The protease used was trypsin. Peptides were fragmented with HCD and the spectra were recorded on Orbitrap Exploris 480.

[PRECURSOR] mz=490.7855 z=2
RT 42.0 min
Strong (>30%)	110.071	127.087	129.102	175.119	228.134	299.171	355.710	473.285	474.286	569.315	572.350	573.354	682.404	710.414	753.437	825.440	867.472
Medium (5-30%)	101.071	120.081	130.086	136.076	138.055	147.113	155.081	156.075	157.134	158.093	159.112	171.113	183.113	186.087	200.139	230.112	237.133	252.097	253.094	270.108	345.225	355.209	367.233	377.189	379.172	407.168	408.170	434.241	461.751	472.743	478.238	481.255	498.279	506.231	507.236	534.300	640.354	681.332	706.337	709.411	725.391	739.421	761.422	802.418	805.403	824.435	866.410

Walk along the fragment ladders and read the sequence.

Charge 2+ and m/z 490.7855 put the neutral mass of the precursor at 979.556 Da.

y series, C-terminal end first, starting from the mass of water plus a proton (19.018):
y1 175.119: +156.101 = R
y 498.279: +323.160 = a gap, not read here
y 569.315: +71.036 = A
y 682.404: +113.089 = L/I
y 753.437: +71.033 = A
y 867.472: +114.035 = N
Delta (MH+ - last y): 113.09 = L/I

b series read N-terminus first; origin at a proton (1.007):
b2 228.134: +227.127 = maybe A + R, or L/I + N, or Q + V; order not shown
b3 299.171: +71.037 = A

What the steps support is LNALA[323.160 Da]R; they leave the rest open. L = Leu or Ile.

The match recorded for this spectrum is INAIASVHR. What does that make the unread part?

SVH weighs 323.159, for the gap of 323.160.
The whole peptide comes to 979.556 Da, against 979.556 measured.

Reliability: 99%
Marked peaks:
175.119 y1
498.279 y4
569.315 y5
682.404 y6
753.437 y7
867.472 y8
434.241 y8 2+
228.134 b2
299.171 b3
158.093 y1-NH3
481.255 y4-NH3
200.139 a2
110.071 imm H